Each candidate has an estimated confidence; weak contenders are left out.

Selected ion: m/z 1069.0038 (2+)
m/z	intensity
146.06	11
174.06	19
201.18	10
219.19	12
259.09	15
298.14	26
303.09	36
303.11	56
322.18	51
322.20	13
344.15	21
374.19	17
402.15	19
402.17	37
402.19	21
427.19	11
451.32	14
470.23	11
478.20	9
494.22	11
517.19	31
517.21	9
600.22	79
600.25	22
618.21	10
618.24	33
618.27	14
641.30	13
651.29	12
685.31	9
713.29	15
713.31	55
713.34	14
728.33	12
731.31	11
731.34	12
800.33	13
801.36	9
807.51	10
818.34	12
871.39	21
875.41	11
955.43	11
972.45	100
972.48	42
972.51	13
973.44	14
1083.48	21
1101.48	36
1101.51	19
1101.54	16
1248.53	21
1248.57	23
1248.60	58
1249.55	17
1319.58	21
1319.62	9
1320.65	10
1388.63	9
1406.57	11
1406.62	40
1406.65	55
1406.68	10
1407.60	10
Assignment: [+42.0106]-MEVDTLSAFEPFSFGDFR - secure, 99%
Mods: acetylation on the N-terminus
Formula: C98H137N21O31S
Matched intensity: 51%
Cleavages seen: 14 of 17
Stretches of unproven order: F14-D16, F17-R18
Annotated peaks:
322.18 → y_2
641.30 → y_5
728.33 → y_6
875.41 → y_7
972.45 → y_8
1101.51 → y_9
1248.57 → y_10
1319.62 → y_11
1406.65 → y_12
174.06 → b_1
303.11 → b_2
402.17 → b_3
517.19 → b_4
618.24 → b_5
731.34 → b_6
955.43 → y_8-NH3
1083.48 → y_9-H2O
1388.63 → y_12-H2O
973.44 → y_17-H2O++
600.22 → b_5-H2O
713.31 → b_6-H2O
871.39 → b_8-H2O
146.06 → a_1
344.15 → EVD internal

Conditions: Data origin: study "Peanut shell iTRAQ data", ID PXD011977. Organism: Arachis hypogaea. Sample conditions: run type: fraction series; material: shell; extract: high-pH reversed-phase peptide fraction; itraq channels: mixed treatment conditions. Proteins were proteolysed with trypsin. Instrument used: TripleTOF 5600.